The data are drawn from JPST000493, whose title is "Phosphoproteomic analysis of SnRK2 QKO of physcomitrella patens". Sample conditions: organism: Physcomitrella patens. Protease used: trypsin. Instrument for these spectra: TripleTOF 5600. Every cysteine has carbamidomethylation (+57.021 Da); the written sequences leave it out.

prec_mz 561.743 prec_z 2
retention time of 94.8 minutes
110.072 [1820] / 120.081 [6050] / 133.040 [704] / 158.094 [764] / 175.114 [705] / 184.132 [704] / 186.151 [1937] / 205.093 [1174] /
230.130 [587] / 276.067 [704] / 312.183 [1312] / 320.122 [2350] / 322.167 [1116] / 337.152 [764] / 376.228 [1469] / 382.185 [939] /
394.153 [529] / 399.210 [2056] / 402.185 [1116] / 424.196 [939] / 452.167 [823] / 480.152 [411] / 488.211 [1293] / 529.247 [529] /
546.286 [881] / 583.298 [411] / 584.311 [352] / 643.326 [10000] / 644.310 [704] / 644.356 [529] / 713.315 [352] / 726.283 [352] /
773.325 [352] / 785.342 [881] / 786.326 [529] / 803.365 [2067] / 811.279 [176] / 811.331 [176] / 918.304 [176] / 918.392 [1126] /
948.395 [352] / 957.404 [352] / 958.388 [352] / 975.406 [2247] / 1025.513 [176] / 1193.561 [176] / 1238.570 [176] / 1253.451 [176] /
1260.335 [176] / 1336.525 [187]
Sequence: FGDCPFSHR
Certainty: 0.99
Calculated mass: 1121.4713 Da | Matched intensity: 72% | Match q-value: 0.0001 | Neutral mass: 1121.471 Da | Order taken from the database: H8-R9
Annotated peaks:
110.072 [1820] "immonium H" / 120.081 [6050] "immonium F" / 133.040 [704] "unknown" / 158.094 [764] "y1-17" / 175.114 [705] "unknown" / 184.132 [704] "unknown" / 186.151 [1937] "unknown" / 205.093 [1174] "unknown" /
230.130 [587] "unknown" / 276.067 [704] "int DC" / 312.183 [1312] "y2" / 320.122 [2350] "b3" / 322.167 [1116] "y5^2" / 337.152 [764] "unknown" / 376.228 [1469] "unknown" / 382.185 [939] "y3-17" /
394.153 [529] "unknown" / 399.210 [2056] "y3" / 402.185 [1116] "y6^2" / 424.196 [939] "unknown" / 452.167 [823] "unknown" / 480.152 [411] "b4" / 488.211 [1293] "y8^2" / 529.247 [529] "y4-17" /
546.286 [881] "y4" / 583.298 [411] "unknown" / 584.311 [352] "unknown" / 643.326 [10000] "y5" / 644.310 [704] "unknown" / 644.356 [529] "unknown" / 713.315 [352] "unknown" / 726.283 [352] "unknown" /
773.325 [352] "unknown" / 785.342 [881] "y6-18" / 786.326 [529] "y6-17" / 803.365 [2067] "y6" / 811.279 [176] "unknown" / 811.331 [176] "unknown" / 918.304 [176] "unknown" / 918.392 [1126] "y7" /
948.395 [352] "unknown" / 957.404 [352] "y8-18" / 958.388 [352] "y8-17" / 975.406 [2247] "y8" / 1025.513 [176] "unknown" / 1193.561 [176] "unknown" / 1238.570 [176] "unknown" / 1253.451 [176] "unknown" /
1260.335 [176] "unknown" / 1336.525 [187] "unknown"